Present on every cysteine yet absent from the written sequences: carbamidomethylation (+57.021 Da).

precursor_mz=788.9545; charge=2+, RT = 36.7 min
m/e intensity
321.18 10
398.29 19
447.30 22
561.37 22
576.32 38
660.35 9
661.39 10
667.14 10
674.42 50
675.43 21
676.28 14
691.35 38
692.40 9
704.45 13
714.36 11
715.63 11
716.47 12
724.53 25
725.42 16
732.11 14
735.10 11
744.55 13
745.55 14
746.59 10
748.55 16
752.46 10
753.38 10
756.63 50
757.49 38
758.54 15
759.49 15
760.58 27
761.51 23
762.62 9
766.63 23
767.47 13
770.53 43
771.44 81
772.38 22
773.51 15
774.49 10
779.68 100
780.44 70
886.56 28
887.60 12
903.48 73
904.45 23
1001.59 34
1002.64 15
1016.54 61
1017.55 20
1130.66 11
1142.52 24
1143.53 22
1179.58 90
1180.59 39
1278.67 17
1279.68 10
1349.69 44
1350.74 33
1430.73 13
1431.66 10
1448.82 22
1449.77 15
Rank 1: KVAVYIIVDESNVK
Conf.: secure, 99%
Mods: none
Chemical formula: C72H121N17O22
Calculated mass: 1575.8872 Da
Mass error: +4.6 ppm
Intensity explained: 55%
Cleavages seen: 10 of 13
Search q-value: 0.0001
Order not fixed by the main ion series: I7-V8, S11-V13
Annotated peaks: 398.29: b(4), 447.30: y(4), 561.37: b(5), 576.32: y(5), 674.42: b(6), 675.43: b(6) isotope, 691.35: y(6), 692.40: y(6) isotope, 779.68: prec-H2O++, 886.56: b(8), 887.60: b(8) isotope, 903.48: y(8), 904.45: y(8) isotope, 1001.59: b(9), 1002.64: b(9) isotope, 1016.54: y(9), 1017.55: y(9) isotope, 1130.66: b(10), 1179.58: y(10), 1180.59: y(10) isotope, 1278.67: y(11), 1279.68: y(11) isotope, 1349.69: y(12), 1350.74: y(12) isotope, 1430.73: b(13), 1431.66: b(13) isotope, 1448.82: y(13), 1449.77: y(13) isotope

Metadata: Experimental condition: run type: standard; material: synthetic tryptic peptide pool. The mass spectrometer used was Orbitrap Fusion ETD, with CID as the fragmentation method. Fragment masses are of low resolution, good to about 0.5 m/z. The peptides are synthetic standards.